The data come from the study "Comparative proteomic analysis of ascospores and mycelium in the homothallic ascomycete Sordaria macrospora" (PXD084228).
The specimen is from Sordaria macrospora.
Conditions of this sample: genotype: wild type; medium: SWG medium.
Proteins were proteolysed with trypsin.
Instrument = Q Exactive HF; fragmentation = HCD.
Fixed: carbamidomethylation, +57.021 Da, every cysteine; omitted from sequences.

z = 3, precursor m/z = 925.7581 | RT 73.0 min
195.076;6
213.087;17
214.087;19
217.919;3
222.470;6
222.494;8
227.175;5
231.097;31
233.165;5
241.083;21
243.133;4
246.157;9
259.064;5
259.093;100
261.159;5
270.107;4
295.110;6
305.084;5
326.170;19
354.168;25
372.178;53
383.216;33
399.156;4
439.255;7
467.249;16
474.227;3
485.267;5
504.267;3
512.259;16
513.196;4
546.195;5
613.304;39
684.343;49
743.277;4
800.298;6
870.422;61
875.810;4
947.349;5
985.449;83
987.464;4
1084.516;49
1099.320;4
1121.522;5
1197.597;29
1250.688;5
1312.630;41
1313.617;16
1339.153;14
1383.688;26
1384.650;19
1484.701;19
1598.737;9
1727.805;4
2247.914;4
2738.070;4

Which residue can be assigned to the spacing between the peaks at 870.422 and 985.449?
The separation is 115.027, consistent with aspartate (D) at residue mass 115.027.

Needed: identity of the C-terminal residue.
The residue is arginine (R).

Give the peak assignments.
246.157 y2, 383.216 y3, 512.259 y4, 613.304 y5, 684.343 y6, 870.422 y7, 985.449 y8, 1084.516 y9, 1197.597 y10, 1312.630 y11, 1484.701 y13, 1727.805 y15, 259.093 b2, 372.178 b3, 485.267 b4, 241.083 b2-H2O, 354.168 b3-H2O, 467.249 b4-H2O, 231.097 a2, 213.087 internal PD, 227.175 internal IL, 233.165 internal LF-CO, 243.133 internal EI, 261.159 internal LF, 270.107 internal GPD, 295.110 internal FM(ox)

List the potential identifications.
EEILFM(ox)GPDENTADLVDWATEHAR (near certain, 99%)

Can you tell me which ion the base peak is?
m/z 259.093 = b2; the first 2 residues (EE), charge 1+.